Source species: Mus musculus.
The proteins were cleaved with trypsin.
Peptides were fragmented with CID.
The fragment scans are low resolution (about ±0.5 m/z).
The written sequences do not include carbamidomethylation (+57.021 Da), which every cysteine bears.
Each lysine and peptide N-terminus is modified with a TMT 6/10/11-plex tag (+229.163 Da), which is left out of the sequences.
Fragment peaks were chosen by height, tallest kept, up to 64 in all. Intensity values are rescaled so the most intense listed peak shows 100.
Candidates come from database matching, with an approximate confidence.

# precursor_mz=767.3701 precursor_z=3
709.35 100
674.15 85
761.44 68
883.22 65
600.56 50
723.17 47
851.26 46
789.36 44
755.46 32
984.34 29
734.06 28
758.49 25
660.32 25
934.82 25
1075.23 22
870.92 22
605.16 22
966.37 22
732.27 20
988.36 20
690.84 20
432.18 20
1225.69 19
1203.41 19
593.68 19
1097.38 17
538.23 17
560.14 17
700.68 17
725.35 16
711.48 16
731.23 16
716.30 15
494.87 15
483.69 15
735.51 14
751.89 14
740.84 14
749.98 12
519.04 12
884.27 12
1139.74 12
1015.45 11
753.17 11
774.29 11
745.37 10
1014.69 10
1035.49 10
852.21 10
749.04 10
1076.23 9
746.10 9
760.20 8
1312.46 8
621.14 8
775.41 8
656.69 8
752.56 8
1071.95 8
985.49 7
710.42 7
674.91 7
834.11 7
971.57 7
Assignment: EFVYDTIQSHQYQCPR
Confidence: 99%
Modifications: only the fixed ones
Calculated mass: 2299.0895 Da
Backbone bonds with an ion: 11 of 15
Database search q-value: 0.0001
Source protein: TNF receptor-associated factor 4 (Traf4, Q61382)
Organism: Mus musculus
Assignments: y3 (432.18), y7 2+ (494.87), y8 2+ (538.23), y4 (560.14), b3 (605.16), b9 2+ (656.69), y11 2+ (709.35), b10-H2O 2+ (716.30), y5 (723.17), b10 2+ (725.35), precursor-H2O 3+ (761.44), b11 2+ (789.36), y6-NH3 (834.11), y6 (851.26), y6 M+1 (852.21), b12 2+ (870.92), b5 (883.22), b5 M+1 (884.27), b13 2+ (934.82), b6-H2O (966.37), y15 2+ (971.57), b6 (984.34), b6 M+1 (985.49), y7 (988.36), y8 (1075.23), y8 M+1 (1076.23), b7 (1097.38), y9 (1203.41), b8 (1225.69), b9 (1312.46)